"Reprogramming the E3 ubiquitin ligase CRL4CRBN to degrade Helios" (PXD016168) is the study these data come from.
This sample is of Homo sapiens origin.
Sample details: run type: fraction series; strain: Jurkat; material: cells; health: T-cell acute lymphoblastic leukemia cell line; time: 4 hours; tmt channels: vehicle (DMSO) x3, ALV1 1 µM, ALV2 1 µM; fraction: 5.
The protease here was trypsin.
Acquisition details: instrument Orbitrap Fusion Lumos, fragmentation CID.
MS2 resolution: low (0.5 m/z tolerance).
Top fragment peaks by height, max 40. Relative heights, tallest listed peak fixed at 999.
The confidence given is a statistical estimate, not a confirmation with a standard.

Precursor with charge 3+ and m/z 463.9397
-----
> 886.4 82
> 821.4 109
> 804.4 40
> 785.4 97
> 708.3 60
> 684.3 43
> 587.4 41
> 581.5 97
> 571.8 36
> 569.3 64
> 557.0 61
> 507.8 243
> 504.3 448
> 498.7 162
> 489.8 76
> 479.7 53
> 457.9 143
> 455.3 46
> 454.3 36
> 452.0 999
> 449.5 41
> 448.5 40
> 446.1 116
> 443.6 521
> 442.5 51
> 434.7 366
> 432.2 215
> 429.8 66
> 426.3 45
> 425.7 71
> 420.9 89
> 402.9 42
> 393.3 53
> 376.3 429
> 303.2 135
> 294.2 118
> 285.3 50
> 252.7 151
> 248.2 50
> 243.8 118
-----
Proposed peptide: LRIWDTTQK(+229.16), probability 0.98
Formula: C60[13C]4H105N16[15N]O17; Matched intensity: 56%; Bonds covered: 5 of 8; Source protein: WD repeat-containing protein 1 (WDR1, O75083); Position in protein: 82-90; Protein's organism: Homo sapiens; Residues whose order the peaks leave open: L1-W4
Labelled peaks:
376.3 → y1
504.3 → y2
252.7 → y2²⁺
303.2 → y3²⁺
821.4 → y5
569.3 → b4
285.3 → b4²⁺
684.3 → b5
785.4 → b6
393.3 → b6²⁺
886.4 → b7
443.6 → b7²⁺
507.8 → b8²⁺
587.4 → y3-H2O
804.4 → y5-NH3
434.7 → b7-H2O²⁺
498.7 → b8-H2O²⁺
457.9 → parent-H2O³⁺